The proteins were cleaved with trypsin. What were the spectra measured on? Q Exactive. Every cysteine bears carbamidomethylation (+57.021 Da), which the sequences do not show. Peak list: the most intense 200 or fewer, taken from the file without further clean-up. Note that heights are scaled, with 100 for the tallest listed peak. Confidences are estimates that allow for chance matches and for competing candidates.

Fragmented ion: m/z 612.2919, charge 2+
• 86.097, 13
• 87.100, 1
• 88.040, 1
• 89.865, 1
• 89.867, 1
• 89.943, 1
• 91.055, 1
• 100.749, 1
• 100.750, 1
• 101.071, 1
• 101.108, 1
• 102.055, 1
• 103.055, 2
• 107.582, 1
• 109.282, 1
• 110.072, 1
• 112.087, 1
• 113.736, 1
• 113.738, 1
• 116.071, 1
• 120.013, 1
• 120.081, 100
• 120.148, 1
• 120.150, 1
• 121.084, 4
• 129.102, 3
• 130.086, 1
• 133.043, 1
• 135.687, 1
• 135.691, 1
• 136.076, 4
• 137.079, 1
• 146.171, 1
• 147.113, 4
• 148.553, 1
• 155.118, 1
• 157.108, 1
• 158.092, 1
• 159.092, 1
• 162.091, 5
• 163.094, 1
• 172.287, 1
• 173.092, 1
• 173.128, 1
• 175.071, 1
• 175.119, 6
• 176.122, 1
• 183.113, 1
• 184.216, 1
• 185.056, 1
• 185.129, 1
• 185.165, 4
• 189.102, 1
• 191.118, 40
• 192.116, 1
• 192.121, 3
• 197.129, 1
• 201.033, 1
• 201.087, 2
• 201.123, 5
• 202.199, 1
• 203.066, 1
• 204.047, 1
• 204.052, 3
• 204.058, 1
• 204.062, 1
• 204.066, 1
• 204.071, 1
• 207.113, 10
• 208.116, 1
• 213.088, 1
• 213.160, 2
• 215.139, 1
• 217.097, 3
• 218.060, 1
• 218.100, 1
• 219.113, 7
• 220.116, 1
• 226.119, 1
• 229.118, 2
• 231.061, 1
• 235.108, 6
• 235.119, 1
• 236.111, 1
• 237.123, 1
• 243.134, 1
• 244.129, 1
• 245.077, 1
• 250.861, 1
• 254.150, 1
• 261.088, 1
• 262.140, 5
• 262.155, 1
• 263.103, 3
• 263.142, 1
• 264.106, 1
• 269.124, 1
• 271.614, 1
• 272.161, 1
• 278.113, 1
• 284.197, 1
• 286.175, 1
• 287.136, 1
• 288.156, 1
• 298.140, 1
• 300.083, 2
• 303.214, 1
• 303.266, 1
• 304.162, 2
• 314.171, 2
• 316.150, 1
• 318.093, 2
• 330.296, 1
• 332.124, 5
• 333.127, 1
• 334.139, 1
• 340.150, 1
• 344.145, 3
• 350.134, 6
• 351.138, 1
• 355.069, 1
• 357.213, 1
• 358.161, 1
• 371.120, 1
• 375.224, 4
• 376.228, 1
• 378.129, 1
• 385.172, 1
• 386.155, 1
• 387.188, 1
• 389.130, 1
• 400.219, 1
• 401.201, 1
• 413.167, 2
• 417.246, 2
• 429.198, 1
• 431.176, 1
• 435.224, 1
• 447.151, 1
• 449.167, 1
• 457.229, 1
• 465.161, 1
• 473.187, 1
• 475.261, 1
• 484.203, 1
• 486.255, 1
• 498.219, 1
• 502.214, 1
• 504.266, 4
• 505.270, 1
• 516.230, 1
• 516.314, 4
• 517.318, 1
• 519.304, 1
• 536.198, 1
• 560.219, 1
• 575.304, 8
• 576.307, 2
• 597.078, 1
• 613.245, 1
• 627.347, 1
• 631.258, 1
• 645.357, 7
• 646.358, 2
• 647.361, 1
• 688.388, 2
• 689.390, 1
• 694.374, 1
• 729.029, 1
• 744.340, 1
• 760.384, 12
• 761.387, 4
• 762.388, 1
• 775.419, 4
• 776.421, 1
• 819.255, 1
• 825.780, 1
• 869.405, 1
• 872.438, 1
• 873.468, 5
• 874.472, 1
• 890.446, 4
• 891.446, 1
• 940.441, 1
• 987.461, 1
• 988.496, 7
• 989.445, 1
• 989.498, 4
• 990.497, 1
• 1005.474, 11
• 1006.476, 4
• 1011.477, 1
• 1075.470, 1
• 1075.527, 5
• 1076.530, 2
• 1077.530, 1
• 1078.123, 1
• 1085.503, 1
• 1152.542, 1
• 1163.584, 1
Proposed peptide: AFDDSIAELDK
Probability: 99%
PTMs: none
Chemical formula: C53H82N12O21
Monoisotopic mass: 1222.5717 Da
Precursor error: -2.0 ppm
Share of listed intensity explained: 63%
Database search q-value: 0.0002
Order not fixed by the main ion series: none
Fragment annotation: Imm-F 120.081, a2+ 191.118, Imm-L/I 86.097, y9+ 1005.474, y5+ 575.304, b2+ 219.113, internal-SI 201.123, y2+ 262.140, Imm-F M+1 121.084, y8+ 890.446, y1+ 147.113, y3+ 375.224, y7+ 775.419, y4+ 504.266, y9+ M+1 1006.476, a2+ M+1 192.121, internal-FD 263.103, y1-H2O+ 129.102, internal-AE 201.087, internal-DDS 318.093, y6+ 688.388, internal-LD 229.118, internal-DDS-H2O 300.083, y5+ M+1 576.307, internal-IAE 314.171, b3+ 334.139, y1-NH3+ 130.086, internal-FDD 378.129, internal-AELD 429.198, internal-DD 231.061, internal-DDSI 431.176, internal-DSI-H2O 298.140, internal-EL-CO 215.139, y4-H2O+ 486.255, internal-DSI 316.150, y8+ M+1 891.446, internal-IA 185.129, y7+ M+1 776.421, Imm-E 102.055, internal-DS 203.066, internal-SI-CO 173.128, internal-ELD 358.161, internal-AE-CO 173.092, internal-SIA-H2O 254.150, internal-EL 243.134, y5++ 288.156, y9-H2O+ 987.461, b5+ 536.198, b2+ M+1 220.116, y2-H2O+ 244.129, internal-SIAE 401.201, Imm-D 88.040, y2+ M+1 263.142, y8-H2O+ 872.438, internal-ELD-H2O 340.150, internal-DS-CO 175.071, b4+ 449.167, y3-H2O+ 357.213, y3+ M+1 376.228, internal-DSIA 387.188, internal-FD M+1 264.106, internal-DS-H2O 185.056, internal-SI-H2O 183.113, y6+ M+1 689.390, internal-FDDS 465.161, Imm-L/I M+1 87.100, y10+ 1152.542, Imm-K 101.108, internal-SIA 272.161, y4+ M+1 505.270
Another precursor seems to contribute: FSDIDEVIER, 2+, precursor 611.80. Ions: y1+ 175.119, b2+ 235.108, y2+ 304.162, b3+ 350.134, y3+ 417.246, y4+ 516.314, y5+ 645.357, y6+ 760.384, y7+ 873.468, y8+ 988.496, y9+ 1075.527